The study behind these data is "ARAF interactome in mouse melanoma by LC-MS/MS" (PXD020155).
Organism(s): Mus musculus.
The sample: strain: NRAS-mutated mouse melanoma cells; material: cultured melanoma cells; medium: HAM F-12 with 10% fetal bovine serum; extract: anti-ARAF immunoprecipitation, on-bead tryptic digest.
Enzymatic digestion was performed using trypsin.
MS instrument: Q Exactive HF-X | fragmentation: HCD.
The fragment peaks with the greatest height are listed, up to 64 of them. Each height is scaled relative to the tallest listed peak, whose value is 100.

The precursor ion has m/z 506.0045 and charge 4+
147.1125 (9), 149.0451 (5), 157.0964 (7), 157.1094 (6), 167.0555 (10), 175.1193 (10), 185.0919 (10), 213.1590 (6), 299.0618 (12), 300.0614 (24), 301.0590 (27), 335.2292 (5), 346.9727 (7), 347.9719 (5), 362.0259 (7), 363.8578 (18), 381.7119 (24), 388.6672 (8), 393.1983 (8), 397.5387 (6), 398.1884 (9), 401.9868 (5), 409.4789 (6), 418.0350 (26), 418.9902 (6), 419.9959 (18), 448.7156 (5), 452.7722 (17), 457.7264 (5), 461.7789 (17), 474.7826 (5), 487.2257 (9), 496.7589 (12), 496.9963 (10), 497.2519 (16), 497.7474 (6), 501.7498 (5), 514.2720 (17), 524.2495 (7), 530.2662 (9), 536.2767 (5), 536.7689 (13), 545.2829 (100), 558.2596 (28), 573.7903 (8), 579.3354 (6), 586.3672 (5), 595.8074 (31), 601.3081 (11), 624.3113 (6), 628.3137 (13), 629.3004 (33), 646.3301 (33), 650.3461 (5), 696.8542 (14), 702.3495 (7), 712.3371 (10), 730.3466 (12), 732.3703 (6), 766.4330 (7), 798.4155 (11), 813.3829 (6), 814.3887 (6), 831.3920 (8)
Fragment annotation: [(175.1193, "y1"), (381.7119, "y5^2"), (496.7589, "y7^2"), (545.2829, "y8^2"), (363.8578, "y8^3"), (595.8074, "y9^2"), (397.5387, "y9^3"), (646.3301, "y10^2"), (696.8542, "y11^2"), (732.3703, "y12^2"), (487.2257, "b5"), (558.2596, "b6"), (629.3004, "b7"), (730.3466, "b8"), (831.3920, "b9"), (157.1094, "y1-H2O"), (536.2767, "y8-H2O^2"), (536.7689, "y8-NH3^2"), (712.3371, "b8-H2O"), (813.3829, "b9-H2O"), (530.2662, "a6"), (601.3081, "a7"), (702.3495, "a8"), (501.7498, "precursor-NH3^4"), (814.3887, "b9-H2O M+1")]
Candidate: DSRGAAATTTPTEHRFFR
Match probability: 99%
Runners-up: nothing close
Molecular formula: C86H133N29O28
Calculated mass: 2019.9875 Da
Precursor mass error: +0.7 ppm
Protein's organism: Mus musculus
Measured neutral mass: 2019.989 Da
Residues whose order the peaks leave open: D1-A5, T12-E13, H14-F17